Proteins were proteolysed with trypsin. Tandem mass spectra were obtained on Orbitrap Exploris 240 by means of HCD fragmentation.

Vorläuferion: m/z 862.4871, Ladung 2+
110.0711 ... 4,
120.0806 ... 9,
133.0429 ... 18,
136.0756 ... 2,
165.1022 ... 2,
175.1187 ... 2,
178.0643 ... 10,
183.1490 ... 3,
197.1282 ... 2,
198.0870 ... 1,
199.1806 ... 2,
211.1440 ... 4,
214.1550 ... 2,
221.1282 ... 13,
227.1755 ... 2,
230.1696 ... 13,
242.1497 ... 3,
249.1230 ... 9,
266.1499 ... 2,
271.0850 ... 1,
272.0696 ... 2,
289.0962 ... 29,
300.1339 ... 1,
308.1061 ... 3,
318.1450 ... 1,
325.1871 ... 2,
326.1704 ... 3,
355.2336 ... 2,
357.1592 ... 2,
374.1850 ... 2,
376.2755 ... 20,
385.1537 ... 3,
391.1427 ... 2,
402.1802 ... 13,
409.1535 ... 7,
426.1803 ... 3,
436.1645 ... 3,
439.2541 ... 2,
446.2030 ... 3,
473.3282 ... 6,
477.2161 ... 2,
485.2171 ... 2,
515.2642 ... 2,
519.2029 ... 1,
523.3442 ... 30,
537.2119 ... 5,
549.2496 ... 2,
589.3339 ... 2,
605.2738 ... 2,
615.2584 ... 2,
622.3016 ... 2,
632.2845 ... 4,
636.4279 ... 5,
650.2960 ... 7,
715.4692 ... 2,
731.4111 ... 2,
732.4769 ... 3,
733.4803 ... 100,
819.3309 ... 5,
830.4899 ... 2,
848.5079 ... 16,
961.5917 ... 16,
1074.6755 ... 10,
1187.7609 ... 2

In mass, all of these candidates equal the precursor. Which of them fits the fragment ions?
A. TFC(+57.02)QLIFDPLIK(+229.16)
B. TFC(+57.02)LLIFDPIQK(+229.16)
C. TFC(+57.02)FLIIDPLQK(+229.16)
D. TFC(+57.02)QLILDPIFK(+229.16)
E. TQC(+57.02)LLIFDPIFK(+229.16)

D, sequence TFC(+57.02)QLILDPIFK(+229.16). Matches among the b and y ions: 8 for A, 3 for B, 3 for C, 12 for D and 5 for E.

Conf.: firm
Labelled peaks: 733.48 is y4, 523.34 is y2, 289.10 is internal-C(+57.02)Q, 376.28 is y1, 133.04 is C(cam) immonium, 848.51 is y5, 961.59 is y6, 402.18 is internal-C(+57.02)QL, 230.17 is intact tag, 221.13 is a2, 1074.68 is y7, 249.12 is b2, 120.08 is F immonium, 409.15 is b3, 650.30 is b5, 537.21 is b4, 636.43 is y3, 632.28 is b5-H2O, 211.14 is internal-PI, 183.15 is internal-PI-CO, 436.16 is internal-FC(+57.02)Q, 242.15 is internal-QL, 308.11 is internal-FC(+57.02), 326.17 is internal-LDP, 622.30 is a5, 515.26 is internal-C(+57.02)QLI, 1187.76 is y8, 199.18 is internal-LI-CO, 715.47 is y4-H2O, 214.16 is internal-QL-CO, 549.25 is internal-FC(+57.02)QL, 439.25 is internal-ILDP, 391.14 is b3-H2O, 227.18 is internal-LI, 355.23 is internal-QLI, 830.49 is y5-H2O, 519.20 is b4-H2O